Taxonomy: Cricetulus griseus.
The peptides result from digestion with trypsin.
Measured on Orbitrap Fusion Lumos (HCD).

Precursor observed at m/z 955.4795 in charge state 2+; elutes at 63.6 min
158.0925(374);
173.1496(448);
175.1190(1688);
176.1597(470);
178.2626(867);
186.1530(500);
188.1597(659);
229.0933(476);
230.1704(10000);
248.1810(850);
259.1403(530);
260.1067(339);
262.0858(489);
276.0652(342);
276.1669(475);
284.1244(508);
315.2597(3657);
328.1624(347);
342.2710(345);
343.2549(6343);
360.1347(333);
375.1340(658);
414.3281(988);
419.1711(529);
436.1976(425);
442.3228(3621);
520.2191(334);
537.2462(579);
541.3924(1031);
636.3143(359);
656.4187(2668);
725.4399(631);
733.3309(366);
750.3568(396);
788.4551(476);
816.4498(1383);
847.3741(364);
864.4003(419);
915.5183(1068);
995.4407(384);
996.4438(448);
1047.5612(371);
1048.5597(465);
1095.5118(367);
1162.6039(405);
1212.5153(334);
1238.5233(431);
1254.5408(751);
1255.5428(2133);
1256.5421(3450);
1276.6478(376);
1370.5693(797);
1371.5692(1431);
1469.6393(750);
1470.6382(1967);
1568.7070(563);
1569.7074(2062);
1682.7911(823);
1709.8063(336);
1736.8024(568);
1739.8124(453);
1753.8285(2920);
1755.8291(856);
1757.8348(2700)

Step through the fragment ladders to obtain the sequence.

The precursor appears at m/z 955.4795 with charge 2+; its neutral mass is 1908.944 Da.

The y ions, taken from the C-terminus, build up from water plus a proton (19.018):
y1 175.1190: +156.1012 = R
y2 276.1669: +101.0479 = T
y3 436.1976: +160.0307 = C(+57.02)
y4 537.2462: +101.0486 = T
y5 636.3143: +99.0681 = V
y6 750.3568: +114.0425 = N
y7 864.4003: +114.0435 = N
y8 995.4407: +131.0404 = M
y10 1254.5408: +259.1001 = maybe C(+57.02) + V, or M + Q; order not shown
Beyond the last y ion, up to the whole peptide (MH+): 655.41 = a gap, not read here

b series, reading in from the N-terminus, initial value a proton (1.007):
b1 343.2549: +342.2476 = L/I with the terminal +229.16
b2 442.3228: +99.0679 = V
b3 541.3924: +99.0696 = V
b4 656.4187: +115.0263 = D
b5 816.4498: +160.0311 = C(+57.02)
b6 915.5183: +99.0685 = V

Sequence matched: (+229.16)-LVVDC(+57.02)VMNNVTC(+57.02)TR (theoretical mass 1908.942 Da). The steps do not tell L from I, so the letters chosen there are not shown by the ladders.

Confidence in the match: 99%
Peak annotations: y1 175.12 | y2 276.17 | y3 436.20 | y4 537.25 | y5 636.31 | y6 750.36 | y7 864.40 | y8 995.44 | y10 1254.54 | b1 343.25 | b2 442.32 | b3 541.39 | b4 656.42 | b5 816.45 | b6 915.52 | y1-NH3 158.09 | y2-NH3 259.14 | y3-NH3 419.17 | y4-NH3 520.22 | y6-NH3 733.33 | y7-NH3 847.37 | a1 315.26 | a2 414.33 | a5 788.46 | internal-NNV 328.16 | internal-MNN 360.13 | internal-VDC(+57.02) 375.13 | tag ion 230.17 | y8+i 996.44